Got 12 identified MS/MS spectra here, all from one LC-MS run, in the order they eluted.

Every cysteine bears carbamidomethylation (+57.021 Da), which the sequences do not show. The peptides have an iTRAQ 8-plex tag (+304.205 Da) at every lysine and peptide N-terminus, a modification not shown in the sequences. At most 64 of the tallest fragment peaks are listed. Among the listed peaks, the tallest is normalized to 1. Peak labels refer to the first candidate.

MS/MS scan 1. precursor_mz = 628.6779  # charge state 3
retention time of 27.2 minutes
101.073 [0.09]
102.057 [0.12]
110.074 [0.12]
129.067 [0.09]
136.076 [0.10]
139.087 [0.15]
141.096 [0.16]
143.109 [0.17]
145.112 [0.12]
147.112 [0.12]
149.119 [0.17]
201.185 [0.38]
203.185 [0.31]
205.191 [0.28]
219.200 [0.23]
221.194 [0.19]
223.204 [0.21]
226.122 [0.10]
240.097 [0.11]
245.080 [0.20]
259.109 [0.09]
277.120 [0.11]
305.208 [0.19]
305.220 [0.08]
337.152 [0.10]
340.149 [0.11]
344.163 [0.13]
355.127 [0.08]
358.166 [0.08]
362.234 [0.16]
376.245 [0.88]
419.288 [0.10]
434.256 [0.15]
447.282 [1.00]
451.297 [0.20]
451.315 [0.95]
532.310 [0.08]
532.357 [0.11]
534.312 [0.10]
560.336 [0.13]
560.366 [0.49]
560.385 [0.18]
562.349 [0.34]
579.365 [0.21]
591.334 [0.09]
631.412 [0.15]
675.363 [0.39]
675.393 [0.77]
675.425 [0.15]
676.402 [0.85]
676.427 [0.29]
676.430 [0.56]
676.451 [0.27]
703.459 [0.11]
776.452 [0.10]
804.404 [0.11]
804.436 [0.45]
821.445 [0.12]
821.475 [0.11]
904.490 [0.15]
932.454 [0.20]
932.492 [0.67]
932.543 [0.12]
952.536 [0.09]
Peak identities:
- b2, 447.28
- y1, 451.32
- b1, 376.25
- b4, 675.39
- b6, 932.49
- y3, 676.43
- b3, 560.37
- b5, 804.44
- y2-NH3, 562.35
- y2, 579.37
- intact tag, 305.21
- a2, 419.29
- y5, 952.54
Rank 1: AALDEQFEPQK
Estimated confidence: 99%
Modifications: only the fixed ones | Monoisotopic mass: 1883.0250 Da | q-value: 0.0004 | Observed mass: 1883.012 Da

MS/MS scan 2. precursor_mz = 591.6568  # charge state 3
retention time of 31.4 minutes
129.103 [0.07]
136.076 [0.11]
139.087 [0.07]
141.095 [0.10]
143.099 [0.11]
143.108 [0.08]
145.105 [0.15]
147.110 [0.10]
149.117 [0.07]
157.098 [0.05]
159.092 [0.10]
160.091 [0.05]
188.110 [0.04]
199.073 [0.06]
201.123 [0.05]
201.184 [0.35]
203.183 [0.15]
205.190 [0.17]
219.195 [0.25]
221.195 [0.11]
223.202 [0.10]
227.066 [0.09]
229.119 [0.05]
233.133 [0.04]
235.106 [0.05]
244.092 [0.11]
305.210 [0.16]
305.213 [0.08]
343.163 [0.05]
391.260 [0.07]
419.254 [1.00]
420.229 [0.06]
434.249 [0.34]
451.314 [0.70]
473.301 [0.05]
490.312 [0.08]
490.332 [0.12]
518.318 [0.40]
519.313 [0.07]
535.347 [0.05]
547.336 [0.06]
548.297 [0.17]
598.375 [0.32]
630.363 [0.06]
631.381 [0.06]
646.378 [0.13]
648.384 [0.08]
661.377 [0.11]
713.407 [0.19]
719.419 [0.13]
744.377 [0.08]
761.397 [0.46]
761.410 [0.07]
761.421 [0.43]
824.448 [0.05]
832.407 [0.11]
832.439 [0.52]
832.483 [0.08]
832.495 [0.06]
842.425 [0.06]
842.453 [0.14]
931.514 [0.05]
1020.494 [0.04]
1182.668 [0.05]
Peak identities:
- b1, 419.25
- y1, 451.31
- b5, 832.44
- b2, 518.32
- y2, 598.38
- y3, 713.41
- intact tag, 305.21
- y4, 842.45
- b3, 646.38
- a2, 490.33
- int. QD, 244.09
- b4-NH3, 744.38
- a1, 391.26
- b4, 761.41
- y4-H2O, 824.45
- b6, 931.51
Rank 1: NVQDAVEDFK
Estimated confidence: 99%
Modifications: only the fixed ones | Monoisotopic mass: 1771.9566 Da | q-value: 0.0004 | Observed mass: 1771.949 Da

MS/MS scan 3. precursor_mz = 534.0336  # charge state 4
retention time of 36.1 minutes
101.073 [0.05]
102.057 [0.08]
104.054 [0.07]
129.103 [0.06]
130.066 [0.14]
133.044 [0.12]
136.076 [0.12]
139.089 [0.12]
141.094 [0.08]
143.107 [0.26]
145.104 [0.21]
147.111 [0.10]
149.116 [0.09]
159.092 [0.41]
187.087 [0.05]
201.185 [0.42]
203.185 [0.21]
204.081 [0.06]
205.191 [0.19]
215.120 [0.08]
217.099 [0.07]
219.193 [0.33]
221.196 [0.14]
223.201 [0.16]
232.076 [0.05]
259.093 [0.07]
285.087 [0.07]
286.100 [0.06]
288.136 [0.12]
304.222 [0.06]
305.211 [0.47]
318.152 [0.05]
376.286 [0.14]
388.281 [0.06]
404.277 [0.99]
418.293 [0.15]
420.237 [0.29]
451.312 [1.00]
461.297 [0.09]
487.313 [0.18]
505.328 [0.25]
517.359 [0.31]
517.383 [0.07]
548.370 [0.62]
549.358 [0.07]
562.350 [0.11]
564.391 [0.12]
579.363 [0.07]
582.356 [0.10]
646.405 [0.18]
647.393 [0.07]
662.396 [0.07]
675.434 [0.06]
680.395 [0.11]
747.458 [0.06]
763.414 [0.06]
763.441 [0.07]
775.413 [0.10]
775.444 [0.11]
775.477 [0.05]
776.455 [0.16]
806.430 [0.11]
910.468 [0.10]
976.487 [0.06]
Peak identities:
- y1, 451.31
- b1, 404.28
- y2, 548.37
- intact tag, 305.21
- W immonium, 159.09
- b2, 505.33
- b2-H2O, 487.31
- a1, 376.29
- b4, 806.43
- b6-H2O, 976.49
Rank 1: VTWDSTFCAVNPK
Estimated confidence: 90%
Modifications: only the fixed ones | Monoisotopic mass: 2132.1186 Da | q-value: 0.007 | Observed mass: 2132.105 Da

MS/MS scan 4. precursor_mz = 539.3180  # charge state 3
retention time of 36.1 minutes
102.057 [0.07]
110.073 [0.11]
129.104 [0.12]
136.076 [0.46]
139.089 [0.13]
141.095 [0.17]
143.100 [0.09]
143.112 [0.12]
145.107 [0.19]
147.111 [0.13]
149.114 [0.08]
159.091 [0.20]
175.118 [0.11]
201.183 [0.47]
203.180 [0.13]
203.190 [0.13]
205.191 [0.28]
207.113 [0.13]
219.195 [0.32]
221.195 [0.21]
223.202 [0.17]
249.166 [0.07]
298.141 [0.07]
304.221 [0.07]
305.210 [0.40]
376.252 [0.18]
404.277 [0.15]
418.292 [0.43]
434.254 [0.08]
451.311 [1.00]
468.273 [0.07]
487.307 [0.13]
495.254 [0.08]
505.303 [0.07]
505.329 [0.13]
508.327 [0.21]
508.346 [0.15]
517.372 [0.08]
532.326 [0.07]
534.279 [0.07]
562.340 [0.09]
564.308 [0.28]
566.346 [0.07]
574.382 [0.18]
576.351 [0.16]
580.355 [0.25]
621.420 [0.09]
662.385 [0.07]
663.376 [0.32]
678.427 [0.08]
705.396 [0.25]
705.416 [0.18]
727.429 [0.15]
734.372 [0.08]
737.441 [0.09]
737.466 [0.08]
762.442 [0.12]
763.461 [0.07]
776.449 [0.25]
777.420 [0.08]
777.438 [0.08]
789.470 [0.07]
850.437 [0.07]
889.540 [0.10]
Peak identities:
- y1, 451.31
- b1, 418.29
- intact tag, 305.21
- y2, 580.36
- b5, 776.45
- b4, 705.42
- y3, 727.43
- b2, 505.33
- b6, 889.54
- y2-H2O, 562.34
- E immonium, 102.06
Rank 1: LSAEAIFEK
Estimated confidence: 99%
Modifications: only the fixed ones | Monoisotopic mass: 1614.9442 Da | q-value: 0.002 | Observed mass: 1614.932 Da

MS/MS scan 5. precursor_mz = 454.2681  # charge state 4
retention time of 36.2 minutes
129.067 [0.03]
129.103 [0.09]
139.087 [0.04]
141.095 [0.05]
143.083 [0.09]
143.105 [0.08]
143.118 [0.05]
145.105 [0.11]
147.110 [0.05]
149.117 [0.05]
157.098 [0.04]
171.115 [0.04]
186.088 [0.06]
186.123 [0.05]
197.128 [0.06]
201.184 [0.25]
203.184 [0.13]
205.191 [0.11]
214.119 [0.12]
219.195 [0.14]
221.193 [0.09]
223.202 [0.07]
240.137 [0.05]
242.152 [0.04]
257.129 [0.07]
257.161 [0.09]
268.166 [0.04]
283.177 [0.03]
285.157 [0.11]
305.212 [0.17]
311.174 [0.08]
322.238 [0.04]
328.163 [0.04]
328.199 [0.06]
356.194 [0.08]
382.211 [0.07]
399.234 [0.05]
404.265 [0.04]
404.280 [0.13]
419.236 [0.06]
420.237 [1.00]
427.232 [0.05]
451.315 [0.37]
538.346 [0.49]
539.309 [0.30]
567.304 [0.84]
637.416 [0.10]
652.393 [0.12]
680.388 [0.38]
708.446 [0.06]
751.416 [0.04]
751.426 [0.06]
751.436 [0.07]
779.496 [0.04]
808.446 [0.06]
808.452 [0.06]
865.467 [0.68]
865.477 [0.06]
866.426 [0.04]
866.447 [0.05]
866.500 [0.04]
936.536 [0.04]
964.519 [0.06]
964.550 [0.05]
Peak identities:
- b1, 420.24
- b2, 567.30
- y2, 538.35
- b3, 680.39
- y1, 451.32
- a2, 539.31
- intact tag, 305.21
- int. GGV, 214.12
- a3, 652.39
- y3, 637.42
- int. GV-CO, 129.10
- int. AGG, 186.09
- b5, 808.45
- y4, 708.45
- b4, 751.43
- b6, 865.48
- b7, 964.55
- y5, 779.50
- int. GV, 157.10
- a7, 936.54
- int. AG, 129.07
Rank 1: DFLAGGVAAAVSK
Estimated confidence: 99%
Modifications: only the fixed ones | Monoisotopic mass: 1813.0559 Da | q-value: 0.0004 | Observed mass: 1813.043 Da

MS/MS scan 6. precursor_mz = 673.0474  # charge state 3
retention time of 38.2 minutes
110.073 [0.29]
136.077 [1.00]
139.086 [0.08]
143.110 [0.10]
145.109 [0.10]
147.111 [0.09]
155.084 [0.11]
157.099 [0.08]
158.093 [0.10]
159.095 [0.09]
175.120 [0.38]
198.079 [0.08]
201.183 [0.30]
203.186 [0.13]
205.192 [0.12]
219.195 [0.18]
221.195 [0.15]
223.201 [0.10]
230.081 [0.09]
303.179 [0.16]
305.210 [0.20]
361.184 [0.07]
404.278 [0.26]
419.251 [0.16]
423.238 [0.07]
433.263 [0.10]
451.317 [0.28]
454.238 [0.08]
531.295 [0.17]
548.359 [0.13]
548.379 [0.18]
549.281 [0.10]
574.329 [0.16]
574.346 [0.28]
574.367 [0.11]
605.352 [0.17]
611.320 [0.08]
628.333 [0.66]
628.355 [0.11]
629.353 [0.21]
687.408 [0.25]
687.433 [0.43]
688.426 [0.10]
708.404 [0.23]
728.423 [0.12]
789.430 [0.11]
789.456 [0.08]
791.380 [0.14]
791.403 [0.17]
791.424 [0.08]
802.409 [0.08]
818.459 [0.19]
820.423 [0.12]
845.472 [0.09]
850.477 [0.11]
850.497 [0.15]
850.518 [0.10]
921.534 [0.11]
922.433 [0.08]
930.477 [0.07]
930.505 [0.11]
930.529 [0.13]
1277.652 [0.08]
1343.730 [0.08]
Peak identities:
- Y immonium, 136.08
- y1, 175.12
- H immonium, 110.07
- b1, 404.28
- y6, 708.40
- b5, 818.46
- y1-NH3, 158.09
- y7, 845.47
- y7++, 423.24
Rank 1: VALDDVAALHGTIVYR
Estimated confidence: 90%
Modifications: only the fixed ones | Monoisotopic mass: 2016.1311 Da | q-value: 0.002 | Observed mass: 2016.120 Da

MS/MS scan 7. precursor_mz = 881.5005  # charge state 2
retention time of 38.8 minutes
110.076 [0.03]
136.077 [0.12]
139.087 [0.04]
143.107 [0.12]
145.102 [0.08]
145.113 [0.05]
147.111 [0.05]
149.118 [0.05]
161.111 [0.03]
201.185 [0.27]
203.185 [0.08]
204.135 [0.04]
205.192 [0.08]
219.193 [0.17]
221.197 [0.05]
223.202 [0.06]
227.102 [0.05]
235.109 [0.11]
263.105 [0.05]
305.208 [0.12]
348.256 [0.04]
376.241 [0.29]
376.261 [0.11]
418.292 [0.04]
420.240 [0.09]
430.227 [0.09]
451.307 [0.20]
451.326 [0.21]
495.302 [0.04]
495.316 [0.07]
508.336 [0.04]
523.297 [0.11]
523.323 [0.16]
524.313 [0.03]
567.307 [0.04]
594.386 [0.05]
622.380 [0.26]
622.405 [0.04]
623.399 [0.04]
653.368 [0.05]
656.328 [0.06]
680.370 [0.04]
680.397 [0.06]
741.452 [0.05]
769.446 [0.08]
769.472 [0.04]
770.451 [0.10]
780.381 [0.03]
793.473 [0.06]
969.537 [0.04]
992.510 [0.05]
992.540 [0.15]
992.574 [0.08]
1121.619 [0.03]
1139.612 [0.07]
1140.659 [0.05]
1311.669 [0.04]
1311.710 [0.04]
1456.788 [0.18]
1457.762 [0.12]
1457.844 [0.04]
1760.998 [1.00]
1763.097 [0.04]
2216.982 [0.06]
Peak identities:
- y1, 451.33
- b1, 420.24
- b3, 680.40
- b4, 793.47
- b2, 567.31
- y6, 969.54
- b9, 1311.71
- y2, 508.34
Rank 1: DFLITQMTGK
Estimated confidence: 90%
Modifications: only the fixed ones | Monoisotopic mass: 1760.9956 Da | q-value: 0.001 | Observed mass: 1760.986 Da

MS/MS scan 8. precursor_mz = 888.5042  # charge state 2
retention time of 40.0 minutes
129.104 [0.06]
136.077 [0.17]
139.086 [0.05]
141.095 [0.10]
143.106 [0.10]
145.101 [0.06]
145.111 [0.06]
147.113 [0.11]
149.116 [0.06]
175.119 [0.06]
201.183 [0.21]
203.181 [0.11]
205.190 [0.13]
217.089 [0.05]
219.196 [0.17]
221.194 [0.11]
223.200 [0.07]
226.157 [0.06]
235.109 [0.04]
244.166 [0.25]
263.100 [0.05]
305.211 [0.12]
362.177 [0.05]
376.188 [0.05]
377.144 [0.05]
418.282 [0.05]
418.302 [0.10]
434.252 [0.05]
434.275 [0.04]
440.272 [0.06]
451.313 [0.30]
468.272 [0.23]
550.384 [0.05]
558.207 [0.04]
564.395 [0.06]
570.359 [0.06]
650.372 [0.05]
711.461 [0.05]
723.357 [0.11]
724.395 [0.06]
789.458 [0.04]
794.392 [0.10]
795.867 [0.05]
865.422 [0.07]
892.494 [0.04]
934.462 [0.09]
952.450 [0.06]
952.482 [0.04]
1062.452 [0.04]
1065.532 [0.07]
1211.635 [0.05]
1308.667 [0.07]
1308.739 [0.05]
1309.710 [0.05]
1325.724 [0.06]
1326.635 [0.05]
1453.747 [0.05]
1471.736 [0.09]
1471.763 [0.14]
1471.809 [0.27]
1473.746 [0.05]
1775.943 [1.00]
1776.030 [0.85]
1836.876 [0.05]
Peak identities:
- y1, 451.31
- intact tag, 305.21
- b4, 723.36
- b5, 794.39
- b7-H2O, 934.46
- b8, 1065.53
- b6, 865.42
- y2, 564.40
- b7, 952.45
- y3, 711.46
Rank 1: GTMEAASLFLK
Estimated confidence: 90%
Modifications: only the fixed ones | Monoisotopic mass: 1775.0113 Da | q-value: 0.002 | Observed mass: 1774.994 Da

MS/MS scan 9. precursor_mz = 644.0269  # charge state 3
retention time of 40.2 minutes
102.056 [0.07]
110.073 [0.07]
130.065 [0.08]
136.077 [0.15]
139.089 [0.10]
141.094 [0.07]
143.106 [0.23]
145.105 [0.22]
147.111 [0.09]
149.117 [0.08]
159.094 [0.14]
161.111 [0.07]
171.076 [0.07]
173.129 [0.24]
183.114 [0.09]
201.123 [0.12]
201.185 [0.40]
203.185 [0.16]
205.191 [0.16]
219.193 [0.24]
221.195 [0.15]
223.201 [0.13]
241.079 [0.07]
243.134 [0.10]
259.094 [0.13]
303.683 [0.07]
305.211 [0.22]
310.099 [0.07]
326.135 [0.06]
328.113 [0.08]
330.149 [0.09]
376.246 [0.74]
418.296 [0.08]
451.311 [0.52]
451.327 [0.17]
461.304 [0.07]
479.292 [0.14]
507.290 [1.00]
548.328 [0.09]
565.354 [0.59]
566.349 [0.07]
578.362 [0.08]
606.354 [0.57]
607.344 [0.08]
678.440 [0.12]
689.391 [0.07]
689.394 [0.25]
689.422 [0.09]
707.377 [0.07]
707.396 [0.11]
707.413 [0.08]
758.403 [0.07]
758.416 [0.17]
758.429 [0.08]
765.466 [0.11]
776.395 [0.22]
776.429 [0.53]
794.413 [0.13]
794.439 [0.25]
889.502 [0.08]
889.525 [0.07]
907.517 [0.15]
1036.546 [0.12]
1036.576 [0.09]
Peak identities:
- b2, 507.29
- b1, 376.25
- y2, 565.35
- b3, 606.35
- b5-H2O, 776.43
- y1, 451.31
- b5, 794.44
- b4-H2O, 689.39
- int. VT-CO, 173.13
- intact tag, 305.21
- b6, 907.52
- a2, 479.29
- y3, 678.44
- int. VT, 201.12
- y4, 765.47
- int. LE, 243.13
- y2-NH3, 548.33
- b7, 1036.58
- b6-H2O, 889.50
- a3, 578.36
- b4, 707.41
Rank 1: AMVTSLEESLNK
Estimated confidence: 99%
Modifications: only the fixed ones | Monoisotopic mass: 1929.0702 Da | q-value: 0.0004 | Observed mass: 1929.059 Da

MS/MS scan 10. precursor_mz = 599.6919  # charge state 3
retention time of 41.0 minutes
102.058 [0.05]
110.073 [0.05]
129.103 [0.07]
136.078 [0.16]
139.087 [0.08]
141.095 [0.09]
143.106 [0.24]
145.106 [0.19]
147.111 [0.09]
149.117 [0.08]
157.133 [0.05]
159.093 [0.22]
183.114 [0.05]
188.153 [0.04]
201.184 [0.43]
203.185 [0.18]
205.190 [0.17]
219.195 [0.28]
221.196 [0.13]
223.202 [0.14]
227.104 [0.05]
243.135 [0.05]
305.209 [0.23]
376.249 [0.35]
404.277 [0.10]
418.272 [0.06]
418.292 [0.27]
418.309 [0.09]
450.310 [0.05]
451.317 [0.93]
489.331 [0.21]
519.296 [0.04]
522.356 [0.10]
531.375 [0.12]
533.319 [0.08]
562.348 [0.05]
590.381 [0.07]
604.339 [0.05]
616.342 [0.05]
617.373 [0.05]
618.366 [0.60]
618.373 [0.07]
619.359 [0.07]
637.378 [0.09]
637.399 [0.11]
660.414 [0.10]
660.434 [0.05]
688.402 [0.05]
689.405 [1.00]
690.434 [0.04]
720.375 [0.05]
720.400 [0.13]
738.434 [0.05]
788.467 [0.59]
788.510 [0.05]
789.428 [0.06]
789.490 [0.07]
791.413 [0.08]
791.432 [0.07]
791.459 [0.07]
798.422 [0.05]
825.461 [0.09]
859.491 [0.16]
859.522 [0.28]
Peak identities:
- b4, 689.41
- y1, 451.32
- b5, 788.47
- b1, 376.25
- b6, 859.52
- intact tag, 305.21
- W immonium, 159.09
- b2, 489.33
- y2, 637.40
- y4, 825.46
- a3, 590.38
- b3, 618.37
- int. IE, 243.14
- y3, 738.43
Rank 1: AIEAVAISTWK
Estimated confidence: 99%
Modifications: only the fixed ones | Monoisotopic mass: 1796.0657 Da | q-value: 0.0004 | Observed mass: 1796.054 Da

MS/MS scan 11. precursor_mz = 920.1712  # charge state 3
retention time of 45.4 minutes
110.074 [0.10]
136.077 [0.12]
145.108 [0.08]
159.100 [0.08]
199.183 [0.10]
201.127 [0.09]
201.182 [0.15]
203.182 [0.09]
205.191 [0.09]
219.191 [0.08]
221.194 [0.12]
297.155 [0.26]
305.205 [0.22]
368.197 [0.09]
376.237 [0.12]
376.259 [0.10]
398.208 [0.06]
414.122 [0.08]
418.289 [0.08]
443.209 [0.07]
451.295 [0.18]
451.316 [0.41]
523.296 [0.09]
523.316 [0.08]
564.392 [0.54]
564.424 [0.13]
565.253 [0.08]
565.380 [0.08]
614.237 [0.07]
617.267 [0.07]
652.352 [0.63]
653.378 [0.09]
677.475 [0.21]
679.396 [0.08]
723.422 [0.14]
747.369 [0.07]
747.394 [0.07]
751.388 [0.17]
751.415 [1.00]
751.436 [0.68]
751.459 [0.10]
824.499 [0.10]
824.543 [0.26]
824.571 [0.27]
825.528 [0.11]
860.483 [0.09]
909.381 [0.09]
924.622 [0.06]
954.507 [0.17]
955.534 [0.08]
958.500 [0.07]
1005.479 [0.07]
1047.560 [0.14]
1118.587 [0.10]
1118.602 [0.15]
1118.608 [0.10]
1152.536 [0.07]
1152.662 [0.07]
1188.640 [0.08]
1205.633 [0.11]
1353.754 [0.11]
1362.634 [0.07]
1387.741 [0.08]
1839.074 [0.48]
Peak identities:
- b4, 751.44
- b3, 652.35
- y2, 564.39
- y1, 451.32
- y4, 824.54
- y3, 677.48
- b7, 1047.56
- a4, 723.42
- b9, 1205.63
- y9, 1353.75
- b8, 1118.61
- b9-NH3, 1188.64
- b2, 523.32
- b11-H2O, 1387.74
- y7, 1152.66
Rank 1: AFEVPAQASSLNSNDVFILK
Estimated confidence: 99%
Modifications: only the fixed ones | Monoisotopic mass: 2757.5163 Da | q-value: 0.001 | Observed mass: 2757.492 Da

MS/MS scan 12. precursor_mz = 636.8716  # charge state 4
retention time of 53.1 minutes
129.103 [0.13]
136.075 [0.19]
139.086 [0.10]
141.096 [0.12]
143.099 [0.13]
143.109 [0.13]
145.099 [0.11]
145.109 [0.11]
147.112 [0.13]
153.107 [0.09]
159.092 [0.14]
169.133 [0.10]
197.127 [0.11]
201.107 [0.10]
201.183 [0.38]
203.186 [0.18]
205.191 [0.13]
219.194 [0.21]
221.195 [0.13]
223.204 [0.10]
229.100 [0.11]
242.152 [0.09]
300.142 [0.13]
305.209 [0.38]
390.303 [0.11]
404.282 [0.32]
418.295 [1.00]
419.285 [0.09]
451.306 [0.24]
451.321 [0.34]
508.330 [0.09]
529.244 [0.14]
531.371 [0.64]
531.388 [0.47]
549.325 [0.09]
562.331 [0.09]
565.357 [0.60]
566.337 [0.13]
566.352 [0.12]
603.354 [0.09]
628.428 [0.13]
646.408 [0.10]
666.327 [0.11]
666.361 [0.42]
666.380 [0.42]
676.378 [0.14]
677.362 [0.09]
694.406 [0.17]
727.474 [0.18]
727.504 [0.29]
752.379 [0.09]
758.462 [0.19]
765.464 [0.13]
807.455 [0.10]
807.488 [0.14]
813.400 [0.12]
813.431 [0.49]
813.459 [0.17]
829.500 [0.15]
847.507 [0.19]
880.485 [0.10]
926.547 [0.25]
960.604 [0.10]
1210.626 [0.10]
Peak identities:
- b1, 418.30
- b2, 531.39
- y1, 451.32
- b4, 727.50
- y3, 694.41
- y4, 807.49
- int. PMATQ, 529.24
- b3, 628.43
- y2, 566.35
- a1, 390.30
- y2-NH3, 549.33
Rank 1: LIPVPMATQIQQLLQDK
Estimated confidence: 90%
Modifications: only the fixed ones | Monoisotopic mass: 2543.4970 Da | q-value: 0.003 | Observed mass: 2543.457 Da

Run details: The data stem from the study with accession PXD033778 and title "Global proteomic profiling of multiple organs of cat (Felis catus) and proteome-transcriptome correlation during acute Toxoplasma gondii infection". The sample was obtained from Felis catus. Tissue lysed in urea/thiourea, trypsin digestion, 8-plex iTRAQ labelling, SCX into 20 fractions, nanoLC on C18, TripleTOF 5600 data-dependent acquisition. The sample: time: 7 days post-infection. enzyme=trypsin. Spectra from TripleTOF 5600.